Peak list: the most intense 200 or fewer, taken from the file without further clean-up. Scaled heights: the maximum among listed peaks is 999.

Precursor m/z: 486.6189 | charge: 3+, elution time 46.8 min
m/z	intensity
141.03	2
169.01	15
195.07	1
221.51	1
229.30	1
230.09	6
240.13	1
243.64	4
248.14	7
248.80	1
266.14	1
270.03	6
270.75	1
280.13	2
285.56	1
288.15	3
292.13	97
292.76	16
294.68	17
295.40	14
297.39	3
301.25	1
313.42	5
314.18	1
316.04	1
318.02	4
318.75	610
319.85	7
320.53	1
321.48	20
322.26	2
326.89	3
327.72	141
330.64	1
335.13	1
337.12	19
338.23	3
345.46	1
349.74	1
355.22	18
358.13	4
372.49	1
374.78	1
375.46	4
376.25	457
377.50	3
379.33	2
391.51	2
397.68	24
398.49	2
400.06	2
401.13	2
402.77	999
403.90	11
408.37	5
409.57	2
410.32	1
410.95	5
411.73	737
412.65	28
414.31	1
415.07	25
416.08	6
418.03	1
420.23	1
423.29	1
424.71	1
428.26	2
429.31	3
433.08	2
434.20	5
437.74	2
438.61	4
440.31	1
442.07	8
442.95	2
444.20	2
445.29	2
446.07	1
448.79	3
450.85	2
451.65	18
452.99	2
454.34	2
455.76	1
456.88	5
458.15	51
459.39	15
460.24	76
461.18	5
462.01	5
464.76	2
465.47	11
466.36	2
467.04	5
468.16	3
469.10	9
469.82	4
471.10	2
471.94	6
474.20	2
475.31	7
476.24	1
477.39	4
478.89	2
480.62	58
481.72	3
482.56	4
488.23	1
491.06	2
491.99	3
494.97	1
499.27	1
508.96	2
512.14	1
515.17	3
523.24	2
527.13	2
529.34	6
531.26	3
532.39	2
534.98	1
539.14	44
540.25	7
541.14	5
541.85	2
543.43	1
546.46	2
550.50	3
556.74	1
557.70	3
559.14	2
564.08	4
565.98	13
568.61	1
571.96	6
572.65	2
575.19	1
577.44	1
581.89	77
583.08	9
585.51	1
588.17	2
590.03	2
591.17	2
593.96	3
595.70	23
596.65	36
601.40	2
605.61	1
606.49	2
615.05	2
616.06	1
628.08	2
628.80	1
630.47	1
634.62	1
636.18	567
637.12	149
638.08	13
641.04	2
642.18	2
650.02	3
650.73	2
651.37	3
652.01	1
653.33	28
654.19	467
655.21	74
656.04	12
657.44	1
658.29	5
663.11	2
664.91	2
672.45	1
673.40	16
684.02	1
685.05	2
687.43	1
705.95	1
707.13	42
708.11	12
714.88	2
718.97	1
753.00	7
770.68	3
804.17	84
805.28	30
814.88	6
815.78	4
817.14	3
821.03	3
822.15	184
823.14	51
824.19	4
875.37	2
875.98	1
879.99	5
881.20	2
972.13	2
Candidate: [TMT6plex]-QGAPAPAPPPAVR [0.90]
Intensity explained: 82% | Protein: G protein-regulated inducer of neurite outgrowth 1 (Gprin1, Q3UNH4) | Position in protein: 874-886 | Protein's organism: Mus musculus | Residues the ladder does not order: Q1-G2, A3-P4, P9-R13
Peak annotations:
292.13	b4^2
318.75	y6^2
327.72	b5^2
376.25	b6^2
402.77	y8^2
411.73	b7^2
415.07	b2
416.08	b2 M+1
458.15	a3
460.24	b8^2
480.62	prec-H2O^3
539.14	y5
540.25	y5 M+1
636.18	y6
654.19	b5
655.21	b5 M+1
707.13	y7
708.11	y7 M+1
804.17	y8
822.15	b7
823.14	b7 M+1

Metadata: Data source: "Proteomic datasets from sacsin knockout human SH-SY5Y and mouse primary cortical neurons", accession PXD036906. Origin (species): Mus musculus. The sample was digested using trypsin. The method of fragmentation was CID. Expect fragment mass errors of up to 0.5 m/z.